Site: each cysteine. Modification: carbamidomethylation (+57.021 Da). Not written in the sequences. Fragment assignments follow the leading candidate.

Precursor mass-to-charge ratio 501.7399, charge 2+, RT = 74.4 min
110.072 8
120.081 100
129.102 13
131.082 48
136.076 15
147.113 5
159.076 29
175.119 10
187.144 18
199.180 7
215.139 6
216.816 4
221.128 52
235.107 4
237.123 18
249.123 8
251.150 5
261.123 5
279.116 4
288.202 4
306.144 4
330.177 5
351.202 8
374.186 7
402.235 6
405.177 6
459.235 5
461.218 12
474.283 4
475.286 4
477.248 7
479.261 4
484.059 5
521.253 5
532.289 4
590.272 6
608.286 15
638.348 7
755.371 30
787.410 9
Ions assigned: 120.081 [imm. F]; 131.082 [a2]; 159.076 [b2]; 237.123 [y2]; 306.144 [b3]; 459.235 [FSK(+114.04)-18 internal]; 461.218 [SK(+114.04)M internal]; 477.248 [FSK(+114.04) internal]; 521.253 [K(+114.04)MF internal]; 608.286 [FSK(+114.04)M internal]
Putative peptide: SAFSK(+114.04)MFA
Conf.: high, 90%
Runners-up: none in contention
Modifications: a diglycine remnant of ubiquitin on K5
Molecular formula: C45H67N11O13S
Theoretical neutral mass: 1001.4641 Da
Intensity explained: 47%
Measured neutral mass: 1001.465 Da

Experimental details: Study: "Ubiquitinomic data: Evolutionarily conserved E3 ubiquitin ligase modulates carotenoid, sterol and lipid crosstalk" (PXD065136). The sample is from Phaffia rhodozyma. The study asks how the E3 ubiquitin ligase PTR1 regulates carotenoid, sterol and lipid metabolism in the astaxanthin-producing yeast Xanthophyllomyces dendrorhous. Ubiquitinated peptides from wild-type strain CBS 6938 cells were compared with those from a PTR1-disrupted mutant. The sample: strain: CBS 6938; genotype: wild type; material: cells; time: 12 h culture; extract: K-ε-GG ubiquitin remnant peptide enrichment. Digestion was done with trypsin. Instrument: Q Exactive HF-X; fragmentation: HCD.